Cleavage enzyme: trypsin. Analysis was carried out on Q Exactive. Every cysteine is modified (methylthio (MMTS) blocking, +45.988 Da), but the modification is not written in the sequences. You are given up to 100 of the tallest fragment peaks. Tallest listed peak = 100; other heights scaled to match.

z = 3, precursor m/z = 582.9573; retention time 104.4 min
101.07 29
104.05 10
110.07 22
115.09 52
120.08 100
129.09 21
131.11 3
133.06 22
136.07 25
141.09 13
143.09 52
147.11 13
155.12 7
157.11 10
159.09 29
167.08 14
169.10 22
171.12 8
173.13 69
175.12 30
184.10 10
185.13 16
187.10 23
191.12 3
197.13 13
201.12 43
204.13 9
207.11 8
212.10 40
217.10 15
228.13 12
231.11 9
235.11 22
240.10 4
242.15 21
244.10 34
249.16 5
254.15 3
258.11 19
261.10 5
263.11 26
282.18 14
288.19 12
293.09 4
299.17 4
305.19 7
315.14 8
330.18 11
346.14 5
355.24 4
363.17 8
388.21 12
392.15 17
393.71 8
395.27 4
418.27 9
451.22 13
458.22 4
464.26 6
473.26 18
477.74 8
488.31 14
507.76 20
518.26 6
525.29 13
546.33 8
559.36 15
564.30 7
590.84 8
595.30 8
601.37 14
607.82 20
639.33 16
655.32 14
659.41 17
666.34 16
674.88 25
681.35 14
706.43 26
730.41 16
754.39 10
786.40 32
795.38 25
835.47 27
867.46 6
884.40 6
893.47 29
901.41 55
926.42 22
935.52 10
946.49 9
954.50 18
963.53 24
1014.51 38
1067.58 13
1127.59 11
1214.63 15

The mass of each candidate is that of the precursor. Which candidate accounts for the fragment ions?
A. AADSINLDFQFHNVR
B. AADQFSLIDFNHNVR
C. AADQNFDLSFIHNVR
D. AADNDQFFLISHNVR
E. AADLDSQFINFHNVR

Pick B, AADQFSLIDFNHNVR. A count of matched b and y ions gives 4 for A, 14 for B, 4 for C, 3 for D and 5 for E.

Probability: 99%
Peak annotations:
- Imm-Q, 101.07
- Imm-H, 110.07
- a2, 115.09
- Imm-F, 120.08
- y1, 175.12
- b3-H2O, 240.10
- b3, 258.11
- int(QFS), 363.17
- y6 2+, 393.71
- y7 2+, 451.22
- y8 2+, 507.76
- y4, 525.29
- y9 2+, 564.30
- y10 2+, 607.82
- y5, 639.33
- y11 2+, 681.35
- y6, 786.40
- y7-NH3, 884.40
- y8, 1014.51
- y9, 1127.59
- y10, 1214.63